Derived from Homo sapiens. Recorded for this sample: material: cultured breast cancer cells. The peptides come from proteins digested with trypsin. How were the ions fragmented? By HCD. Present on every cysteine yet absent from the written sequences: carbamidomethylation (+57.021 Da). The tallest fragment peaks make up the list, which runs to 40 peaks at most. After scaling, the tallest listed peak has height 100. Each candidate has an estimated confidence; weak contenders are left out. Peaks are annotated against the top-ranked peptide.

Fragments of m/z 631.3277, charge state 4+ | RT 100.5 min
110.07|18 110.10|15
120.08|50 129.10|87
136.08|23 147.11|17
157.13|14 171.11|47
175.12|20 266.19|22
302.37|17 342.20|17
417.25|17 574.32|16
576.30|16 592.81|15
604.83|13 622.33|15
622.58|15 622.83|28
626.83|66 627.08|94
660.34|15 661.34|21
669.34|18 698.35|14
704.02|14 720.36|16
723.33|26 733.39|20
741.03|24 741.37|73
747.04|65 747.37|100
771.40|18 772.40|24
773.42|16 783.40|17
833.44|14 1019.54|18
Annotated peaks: y1 = 175.12 | y3 = 417.25 | y10 2+ = 604.83 | y11 2+ = 669.34 | y12 2+ = 733.39 | y15 3+ = 574.32 | y18 3+ = 704.02 | y19 3+ = 747.04 | b20 3+ = 783.40 | y11-H2O 2+ = 660.34 | b2-H2O = 266.19 | b13-NH3 2+ = 741.37 | prec-H2O 4+ = 626.83 | prec-NH3 4+ = 627.08 | Imm-H = 110.07 | y19 3+ isotope = 747.37
Ranking:
1. [+42.0106]-LKEEMEGVVKELAENNHILER, fairly confident
Formula: C108H180N30O37S | Calculated mass: 2521.2846 Da | Precursor mass error: -1.2 ppm | Backbone bonds with an ion: 8 of 20 | Protein's organism: Homo sapiens | Observed mass: 2521.282 Da | Stretches of unproven order: L1-K2, E4-E6, G7-V9, L12-I18, L19-E20